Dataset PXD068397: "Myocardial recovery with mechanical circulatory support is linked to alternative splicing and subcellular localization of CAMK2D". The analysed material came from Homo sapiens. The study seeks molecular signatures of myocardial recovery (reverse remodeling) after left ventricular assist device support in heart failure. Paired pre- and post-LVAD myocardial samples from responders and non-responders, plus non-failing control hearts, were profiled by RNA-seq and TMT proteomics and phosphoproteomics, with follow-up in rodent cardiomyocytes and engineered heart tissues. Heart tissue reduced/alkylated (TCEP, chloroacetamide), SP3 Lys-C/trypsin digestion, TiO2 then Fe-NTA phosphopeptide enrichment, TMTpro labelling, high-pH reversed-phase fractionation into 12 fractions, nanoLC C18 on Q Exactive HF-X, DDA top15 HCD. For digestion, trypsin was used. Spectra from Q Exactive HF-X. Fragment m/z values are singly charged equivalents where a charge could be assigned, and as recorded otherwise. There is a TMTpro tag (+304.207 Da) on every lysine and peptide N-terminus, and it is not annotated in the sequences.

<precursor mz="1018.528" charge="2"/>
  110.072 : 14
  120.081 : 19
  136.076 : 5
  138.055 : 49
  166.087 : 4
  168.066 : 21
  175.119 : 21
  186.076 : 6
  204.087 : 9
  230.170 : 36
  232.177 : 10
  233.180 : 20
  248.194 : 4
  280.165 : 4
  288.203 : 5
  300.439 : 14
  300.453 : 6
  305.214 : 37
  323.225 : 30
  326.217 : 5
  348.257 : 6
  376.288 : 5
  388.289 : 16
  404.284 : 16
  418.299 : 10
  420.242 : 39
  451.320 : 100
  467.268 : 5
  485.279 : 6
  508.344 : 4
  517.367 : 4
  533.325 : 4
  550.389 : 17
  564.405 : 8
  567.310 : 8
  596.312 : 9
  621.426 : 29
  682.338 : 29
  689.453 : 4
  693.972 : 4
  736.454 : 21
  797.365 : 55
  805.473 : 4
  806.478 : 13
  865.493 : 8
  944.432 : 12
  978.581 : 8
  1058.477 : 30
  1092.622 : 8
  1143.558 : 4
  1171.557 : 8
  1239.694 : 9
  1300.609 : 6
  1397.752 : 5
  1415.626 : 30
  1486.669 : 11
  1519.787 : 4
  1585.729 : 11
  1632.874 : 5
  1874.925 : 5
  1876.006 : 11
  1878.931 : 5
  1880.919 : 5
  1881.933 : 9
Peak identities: immonium F 120.081 | cleaved tag 305.214 | b1 420.242 | y1 451.320 | y2 550.389 | b2 567.310 | y3 621.426 | b3 682.338 | y4 736.454 | b4 797.365 | y5 865.493 | b5 944.432 | y6 978.581 | b6 1058.477 | y7 1092.622 | b7 1171.557 | y8 1239.694 | b8 1300.609 | b9 1415.626 | b10 1486.669 | b11 1585.729
Possible sequences:
1. DFDDFNLEDAVK: 99%
PTMs: only the fixed ones
Elemental formula: C79[13C]14H140N16[15N]4O30
Theoretical neutral mass: 2035.0395 Da
Bonds covered: 11 of 11
Protein's organism: Homo sapiens
Precursor neutral mass: 2035.041 Da
Cleavage: one end was not made by the enzyme
Residues whose order the peaks leave open: none